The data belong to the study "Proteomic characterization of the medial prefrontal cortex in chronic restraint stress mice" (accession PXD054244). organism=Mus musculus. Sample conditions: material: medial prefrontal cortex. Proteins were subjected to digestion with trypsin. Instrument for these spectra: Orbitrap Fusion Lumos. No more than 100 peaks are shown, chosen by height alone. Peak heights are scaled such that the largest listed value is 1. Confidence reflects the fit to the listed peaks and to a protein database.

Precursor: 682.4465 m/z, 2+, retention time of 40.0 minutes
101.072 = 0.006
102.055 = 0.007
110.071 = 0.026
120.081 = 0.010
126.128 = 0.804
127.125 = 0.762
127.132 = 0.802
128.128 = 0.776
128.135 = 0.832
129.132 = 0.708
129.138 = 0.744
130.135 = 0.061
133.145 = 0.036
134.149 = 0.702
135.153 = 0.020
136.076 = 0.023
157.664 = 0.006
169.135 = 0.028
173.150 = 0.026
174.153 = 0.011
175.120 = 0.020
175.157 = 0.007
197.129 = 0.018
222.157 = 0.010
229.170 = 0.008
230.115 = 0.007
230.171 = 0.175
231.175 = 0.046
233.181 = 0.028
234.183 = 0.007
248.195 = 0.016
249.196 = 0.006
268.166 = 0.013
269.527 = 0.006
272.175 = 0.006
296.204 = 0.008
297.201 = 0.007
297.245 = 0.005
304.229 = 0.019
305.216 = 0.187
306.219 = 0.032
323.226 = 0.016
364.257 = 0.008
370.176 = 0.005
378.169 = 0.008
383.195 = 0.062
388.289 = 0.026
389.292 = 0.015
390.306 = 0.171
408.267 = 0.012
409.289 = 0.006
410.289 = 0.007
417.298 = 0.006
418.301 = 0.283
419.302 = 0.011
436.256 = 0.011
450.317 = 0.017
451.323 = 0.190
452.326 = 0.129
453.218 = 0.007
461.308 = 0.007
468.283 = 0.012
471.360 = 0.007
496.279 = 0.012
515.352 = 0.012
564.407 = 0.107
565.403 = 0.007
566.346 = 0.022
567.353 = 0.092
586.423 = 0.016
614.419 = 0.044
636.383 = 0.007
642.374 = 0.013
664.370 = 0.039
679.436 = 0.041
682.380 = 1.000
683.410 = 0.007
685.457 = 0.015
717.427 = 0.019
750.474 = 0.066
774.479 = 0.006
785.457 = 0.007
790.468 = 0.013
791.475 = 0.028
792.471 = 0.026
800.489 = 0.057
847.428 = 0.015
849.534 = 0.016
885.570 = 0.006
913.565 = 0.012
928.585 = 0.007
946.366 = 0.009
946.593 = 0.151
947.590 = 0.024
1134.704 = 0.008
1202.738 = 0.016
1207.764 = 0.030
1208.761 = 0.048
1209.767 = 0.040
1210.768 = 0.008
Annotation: 451.323 y1 +K[TMTpro] | 564.407 y2 +I | 679.436 y3 +D | 750.474 y4 +A | 849.534 y5 +V | 946.593 y6 +P | 418.301 b1 +[TMTpro]-L | 515.352 b2 +P | 614.419 b3 +V | 685.457 b4 +A | 800.489 b5 +D | 913.565 b6 +I | 928.585 y6-H2O | 390.306 a1 | 586.423 a3 | 169.135 internal PV-CO | 197.129 internal PV | 268.166 internal PVA | 383.195 internal PVAD | 496.279 internal PVADI | 305.216 tag ion | 126.128 tag reporter | 127.125 tag reporter | 127.132 tag reporter | 128.128 tag reporter | 128.135 tag reporter | 129.132 tag reporter | 129.138 tag reporter | 130.135 tag reporter | 133.145 tag reporter | 134.149 tag reporter | 135.153 tag reporter | 306.219 tag ion isotope | 419.302 b1 isotope | 947.590 y6 isotope
Proposed peptide: [TMTpro]-LPVADIK[TMTpro] (prob. 0.50); else [TMTpro]-IPVADIK[TMTpro] (prob. 0.50)
Leucine and isoleucine cannot be told apart here.
Measured neutral mass: 1362.878 Da